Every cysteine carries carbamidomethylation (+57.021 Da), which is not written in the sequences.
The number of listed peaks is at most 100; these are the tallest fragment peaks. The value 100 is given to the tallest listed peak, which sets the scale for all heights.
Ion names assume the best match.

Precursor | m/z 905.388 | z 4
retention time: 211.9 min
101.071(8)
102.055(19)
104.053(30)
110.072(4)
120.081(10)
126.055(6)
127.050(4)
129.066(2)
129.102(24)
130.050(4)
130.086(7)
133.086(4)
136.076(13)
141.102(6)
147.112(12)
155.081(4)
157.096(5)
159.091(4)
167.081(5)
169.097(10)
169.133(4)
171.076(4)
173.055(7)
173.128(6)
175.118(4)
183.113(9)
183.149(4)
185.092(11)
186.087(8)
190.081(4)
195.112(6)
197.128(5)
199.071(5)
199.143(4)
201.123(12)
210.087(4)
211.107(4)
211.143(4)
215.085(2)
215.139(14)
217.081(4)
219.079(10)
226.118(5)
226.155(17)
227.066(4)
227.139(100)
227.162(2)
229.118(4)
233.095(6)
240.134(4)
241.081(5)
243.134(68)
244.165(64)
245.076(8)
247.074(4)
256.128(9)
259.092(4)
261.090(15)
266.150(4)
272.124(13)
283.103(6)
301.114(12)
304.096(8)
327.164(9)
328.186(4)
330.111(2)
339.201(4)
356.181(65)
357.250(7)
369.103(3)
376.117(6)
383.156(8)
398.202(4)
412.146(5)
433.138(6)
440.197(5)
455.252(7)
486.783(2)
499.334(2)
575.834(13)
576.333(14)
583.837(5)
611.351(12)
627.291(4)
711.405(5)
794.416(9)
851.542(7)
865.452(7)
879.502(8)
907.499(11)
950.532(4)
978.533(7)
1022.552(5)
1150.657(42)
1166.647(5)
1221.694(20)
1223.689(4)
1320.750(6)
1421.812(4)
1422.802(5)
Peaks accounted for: Imm-Q at 101.07 | Imm-E at 102.06 | Imm-M at 104.05 | y1-H2O at 129.10 | y1-NH3 at 130.09 | AP-CO internal at 141.10 | y1 at 147.11 | VG internal at 157.10 | PS-H2O internal at 167.08 | AP internal at 169.10 | GD internal at 173.06 | TV-CO internal at 173.13 | TV-H2O internal at 183.11 | PL-CO internal at 183.15 | PS internal at 185.09 | GQ internal at 186.09 | a2 at 199.14 | TV internal at 201.12 | EV-H2O internal at 211.11 | PL internal at 211.14 | MT-H2O internal at 215.09 | LE-CO internal at 215.14 | ED-CO internal at 217.08 | DM-CO internal at 219.08 | y2-H2O at 226.16 | ED-H2O internal at 227.07 | b2 at 227.14 | EV internal at 229.12 | MT internal at 233.10 | LE internal at 243.13 | y2 at 244.17 | ED internal at 245.08 | DM internal at 247.07 | APS internal at 256.13 | ME internal at 261.09 | VGD internal at 272.12 | DGQ internal at 301.11 | GDM internal at 304.10 | a3 at 328.19 | PLQ internal at 339.20 | b3 at 356.18 | y3 at 357.25 | DME internal at 376.12 | GDME internal at 433.14 | b4 at 455.25 | y10 2+ at 575.83 | y10 2+ iso1 at 576.33 | y11 2+ at 611.35 | b6 at 627.29 | y13 2+ at 711.41 | y7 at 851.54 | y10 at 1150.66 | y11 at 1221.69 | y12 at 1320.75 | y13 at 1421.81
Best candidate: [+42.0106]-ALEVGDMEDGQLS[+79.9663]DS[+79.9663]DSDMTVAPSDRPLQLPK (0.35) or [+42.0106]-ALEVGDMEDGQLS[+79.9663]DSDS[+79.9663]DMTVAPSDRPLQLPK (0.35) or [+42.0106]-ALEVGDMEDGQLSDS[+79.9663]DS[+79.9663]DMTVAPSDRPLQLPK (0.20)
The doubt is over which residue is modified.
From protein: Phosphorylated adapter RNA export protein (PHAX, Q9H814); Species: Homo sapiens

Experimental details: Species of origin: Homo sapiens. Experimental condition: health: multiple myeloma; strain: MM.1S; extract: phosphopeptide enrichment (Fe3+-IMAC). The proteins were cleaved with trypsin. Mass spectrometer Q Exactive Plus, fragmentation HCD.